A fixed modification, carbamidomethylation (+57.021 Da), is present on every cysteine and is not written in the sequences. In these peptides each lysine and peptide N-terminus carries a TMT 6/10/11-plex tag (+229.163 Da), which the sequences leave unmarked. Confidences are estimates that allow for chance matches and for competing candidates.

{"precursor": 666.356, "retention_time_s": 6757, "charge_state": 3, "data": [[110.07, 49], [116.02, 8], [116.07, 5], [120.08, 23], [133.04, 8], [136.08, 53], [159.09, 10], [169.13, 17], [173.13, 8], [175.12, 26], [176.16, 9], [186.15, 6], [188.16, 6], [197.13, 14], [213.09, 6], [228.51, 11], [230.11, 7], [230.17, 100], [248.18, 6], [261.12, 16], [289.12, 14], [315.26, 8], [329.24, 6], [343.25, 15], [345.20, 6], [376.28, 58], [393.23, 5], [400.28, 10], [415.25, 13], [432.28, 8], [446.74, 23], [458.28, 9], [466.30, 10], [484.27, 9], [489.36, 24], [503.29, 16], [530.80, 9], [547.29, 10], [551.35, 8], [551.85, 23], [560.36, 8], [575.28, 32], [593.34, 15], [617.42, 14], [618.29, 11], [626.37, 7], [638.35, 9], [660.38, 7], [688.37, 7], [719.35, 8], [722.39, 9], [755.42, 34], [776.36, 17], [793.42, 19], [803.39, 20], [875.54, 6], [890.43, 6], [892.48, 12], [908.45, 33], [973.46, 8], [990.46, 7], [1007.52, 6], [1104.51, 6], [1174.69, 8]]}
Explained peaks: 136.08 = imm Y, 230.17 = whole tag, 376.28 = y(1), 489.36 = y(2), 617.42 = y(3), 618.29 = b(4), 719.35 = b(5), 776.36 = b(6), 990.46 = b(8), 1104.51 = b(9)
Best candidate: ESGDTGVDNYLQIK, probability 0.99
Monoisotopic mass: 1996.0519 Da; Protein: Aldehyde dehydrogenase [NAD(P)+] 2 (ALD3, P54114); Residues: 483-496; Species: Saccharomyces cerevisiae; Precursor neutral mass: 1996.046 Da; Stretches of unproven order: E1-D4, V7-D8, Y10-L11

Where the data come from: The sample under study is from Saccharomyces cerevisiae. Sample details: strain: BY4743 (diploid); material: isolated nuclei. The protease used was trypsin. The data come from Q Exactive.